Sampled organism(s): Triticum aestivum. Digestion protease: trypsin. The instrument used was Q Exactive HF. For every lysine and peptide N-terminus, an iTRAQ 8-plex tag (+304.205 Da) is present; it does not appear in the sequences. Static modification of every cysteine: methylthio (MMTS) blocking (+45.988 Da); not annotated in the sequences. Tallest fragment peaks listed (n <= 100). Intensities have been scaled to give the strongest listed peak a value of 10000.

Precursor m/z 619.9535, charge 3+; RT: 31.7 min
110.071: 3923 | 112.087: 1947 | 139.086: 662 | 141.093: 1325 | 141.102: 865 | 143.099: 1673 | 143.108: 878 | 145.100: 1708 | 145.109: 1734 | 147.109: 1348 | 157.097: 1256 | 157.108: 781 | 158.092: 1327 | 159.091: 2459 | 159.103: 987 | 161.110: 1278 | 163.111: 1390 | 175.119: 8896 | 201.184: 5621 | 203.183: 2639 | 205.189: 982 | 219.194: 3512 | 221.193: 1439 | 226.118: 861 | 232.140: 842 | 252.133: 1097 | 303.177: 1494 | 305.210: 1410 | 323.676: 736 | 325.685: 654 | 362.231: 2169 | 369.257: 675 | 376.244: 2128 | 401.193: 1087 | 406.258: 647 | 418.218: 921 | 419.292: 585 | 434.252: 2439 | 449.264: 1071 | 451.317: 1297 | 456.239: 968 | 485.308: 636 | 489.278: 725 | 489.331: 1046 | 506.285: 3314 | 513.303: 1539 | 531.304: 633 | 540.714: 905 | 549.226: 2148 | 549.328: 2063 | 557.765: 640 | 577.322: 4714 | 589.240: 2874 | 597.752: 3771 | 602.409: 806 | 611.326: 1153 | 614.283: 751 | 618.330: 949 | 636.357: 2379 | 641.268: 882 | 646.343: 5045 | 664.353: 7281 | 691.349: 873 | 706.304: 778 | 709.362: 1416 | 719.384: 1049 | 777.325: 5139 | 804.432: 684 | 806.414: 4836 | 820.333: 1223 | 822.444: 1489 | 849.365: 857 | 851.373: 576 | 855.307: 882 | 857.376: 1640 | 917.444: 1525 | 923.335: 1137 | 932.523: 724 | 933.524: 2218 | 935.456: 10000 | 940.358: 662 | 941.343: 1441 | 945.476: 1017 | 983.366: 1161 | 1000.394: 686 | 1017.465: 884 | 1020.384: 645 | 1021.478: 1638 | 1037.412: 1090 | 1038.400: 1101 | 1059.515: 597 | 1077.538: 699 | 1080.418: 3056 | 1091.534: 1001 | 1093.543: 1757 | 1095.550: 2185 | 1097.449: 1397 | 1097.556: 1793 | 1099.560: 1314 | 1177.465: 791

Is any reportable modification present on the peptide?
No modification to report.

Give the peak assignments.
175.119 y1 +R, 1000.394 y9, 1097.449 y10 +P, 549.226 y10++, 597.752 y11++ +P, 641.268 y12++ +S, 362.231 b1 +G, 449.264 b2 +S, 506.285 b3 +G, 577.322 b4 +A, 664.353 b5 +S, 157.108 y1-H2O, 158.092 y1-NH3, 706.304 y6-NH3, 855.307 y7-NH3, 983.366 y9-NH3, 1080.418 y10-NH3, 540.714 y10-NH3++, 1177.465 y11-NH3, 589.240 y11-NH3++, 646.343 b5-H2O, 549.328 a4, 636.357 a5, 614.283 parent-NH3+++, 226.118 int(PGA), 252.133 int(PPG), 112.087 immonium R-NH3, 305.210 cleaved tag

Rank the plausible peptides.
GSGASPPGACCSGVRR (0.99)
Apparently also in the isolation window: ESTSLWGR/2 at m/z 620.33, with 232.140 y2, 418.218 y3, 531.304 y4, 618.330 y5, 709.362 b4, 719.384 y6, 806.414 y7, 822.444 b5